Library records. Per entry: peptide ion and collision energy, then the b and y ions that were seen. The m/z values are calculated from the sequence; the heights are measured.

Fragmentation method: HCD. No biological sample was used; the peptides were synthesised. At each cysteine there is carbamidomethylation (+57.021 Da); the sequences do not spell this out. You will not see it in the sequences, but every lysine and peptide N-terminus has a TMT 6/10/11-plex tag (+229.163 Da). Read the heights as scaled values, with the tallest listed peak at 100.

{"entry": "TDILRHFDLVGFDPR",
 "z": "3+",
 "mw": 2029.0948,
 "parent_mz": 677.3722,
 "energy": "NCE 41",
 "peakList": [[175.119,30,"y1"],[272.172,100,"y2"],[331.218,1,"b1"],[414.761,2,"b5^2"],[446.245,9,"b2"],[559.329,3,"b3"],[614.338,20,"b8^2"],[670.880,3,"b9^2"],[672.413,2,"b4"],[720.414,2,"b10^2"],[748.925,2,"b11^2"],[879.972,3,"b13^2"]]}

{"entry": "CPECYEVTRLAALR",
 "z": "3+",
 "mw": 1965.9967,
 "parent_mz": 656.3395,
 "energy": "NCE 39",
 "peakList": [[175.119,100,"y1"],[288.203,6,"y2"],[350.235,2,"y6^2"],[390.201,69,"b1"],[400.759,3,"y7^2"],[430.277,16,"y4"],[450.293,33,"y8^2"],[543.361,27,"y5"],[596.346,5,"y10^2"],[616.296,34,"b3"],[676.361,23,"y11^2"],[712.829,8,"b9^2"],[740.882,4,"y12^2"],[769.371,6,"b10^2"],[776.327,25,"b4"],[789.409,63,"y13^2"],[804.889,14,"b11^2"],[840.408,23,"b12^2"],[896.950,18,"b13^2"],[939.390,10,"b5"],[1068.433,14,"b6"]]}

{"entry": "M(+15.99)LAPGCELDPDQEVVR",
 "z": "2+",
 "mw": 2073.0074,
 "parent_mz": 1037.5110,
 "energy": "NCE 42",
 "peakList": [[175.119,27,"y1"],[274.187,5,"y2"],[373.256,11,"y3"],[377.206,19,"b1"],[490.290,9,"b2"],[502.298,3,"y4"],[561.327,6,"b3"],[630.357,55,"y5"],[745.384,2,"y6"],[842.437,100,"y7"],[957.464,1,"y8"],[1070.548,1,"y9"],[1232.585,1,"b9"],[1416.642,2,"y12"],[1513.695,3,"y13"]]}

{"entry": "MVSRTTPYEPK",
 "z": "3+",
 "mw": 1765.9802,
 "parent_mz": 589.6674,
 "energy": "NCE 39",
 "peakList": [[237.168,8,"y2^2"],[352.210,13,"b4^2"],[361.211,12,"b1"],[376.276,19,"y1"],[402.734,3,"b5^2"],[431.747,6,"y5^2"],[453.257,5,"b6^2"],[460.279,10,"b2"],[473.328,100,"y2"],[547.311,7,"b3"],[583.315,6,"b8^2"],[602.371,9,"y3"],[647.837,20,"b9^2"],[654.361,2,"y9^2"],[696.363,2,"b10^2"],[703.412,1,"b4"],[703.896,6,"y10^2"],[765.434,7,"y4"],[804.460,1,"b5"],[862.487,15,"y5"],[905.508,1,"b6"],[963.535,2,"y6"],[1064.583,1,"y7"],[1294.666,4,"b9"]]}

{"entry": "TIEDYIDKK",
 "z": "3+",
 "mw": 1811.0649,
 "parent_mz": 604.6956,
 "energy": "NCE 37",
 "peakList": [[331.218,30,"b1"],[367.270,100,"y2^2"],[376.276,91,"y1"],[424.784,8,"y3^2"],[444.302,13,"b2"],[481.326,5,"y4^2"],[562.858,68,"y5^2"],[573.345,16,"b3"],[620.371,10,"y6^2"],[684.892,15,"y7^2"],[688.371,71,"b4"],[733.534,9,"y2"],[741.434,17,"y8^2"],[848.561,11,"y3"],[851.435,20,"b5"],[961.645,5,"y4"],[964.519,6,"b6"],[1079.546,40,"b7"]]}

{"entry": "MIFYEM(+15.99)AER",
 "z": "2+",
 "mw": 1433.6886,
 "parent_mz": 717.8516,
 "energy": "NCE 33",
 "peakList": [[175.119,100,"y1"],[304.162,6,"y2"],[361.211,85,"b1"],[375.199,13,"y3"],[474.295,52,"b2"],[522.234,11,"y4"],[621.363,42,"b3"],[651.277,2,"y5"],[784.427,24,"b4"],[814.340,3,"y6"],[913.469,34,"b5"],[961.408,8,"y7"],[1060.505,4,"b6"],[1074.492,5,"y8"],[1131.542,3,"b7"],[1260.584,4,"b8"]]}

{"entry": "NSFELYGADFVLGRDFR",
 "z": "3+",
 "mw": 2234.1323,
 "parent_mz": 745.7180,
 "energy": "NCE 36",
 "peakList": [[175.119,11,"y1"],[322.187,100,"y2"],[325.672,1,"y5^2"],[344.213,6,"b1"],[382.214,1,"y6^2"],[431.245,6,"b2"],[437.214,2,"y3"],[505.283,25,"y8^2"],[562.796,1,"y9^2"],[578.314,6,"b3"],[626.825,1,"y11^2"],[650.337,2,"y5"],[707.356,25,"b4"],[708.357,9,"y12^2"],[763.421,2,"y6"],[764.899,3,"y13^2"],[820.440,22,"b5"],[829.420,1,"y14^2"],[862.489,1,"y7"],[899.970,3,"b14^2"],[902.954,2,"y15^2"],[946.471,3,"y16^2"],[957.483,50,"b15^2"],[983.504,6,"b6"],[1009.558,3,"y8"],[1031.018,3,"b16^2"],[1040.525,17,"b7"],[1111.562,2,"b8"],[1226.589,13,"b9"],[1252.643,1,"y11"],[1373.657,2,"b10"]]}

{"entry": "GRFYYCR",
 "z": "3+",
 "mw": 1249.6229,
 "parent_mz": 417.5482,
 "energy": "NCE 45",
 "peakList": [[175.119,100,"y1"],[222.150,39,"b2^2"],[287.192,23,"b1"],[295.684,8,"b3^2"],[335.150,29,"y2"],[377.216,4,"b4^2"],[443.293,4,"b2"],[498.213,35,"y3"],[661.276,23,"y4"],[753.424,3,"b4"],[808.345,14,"y5"]]}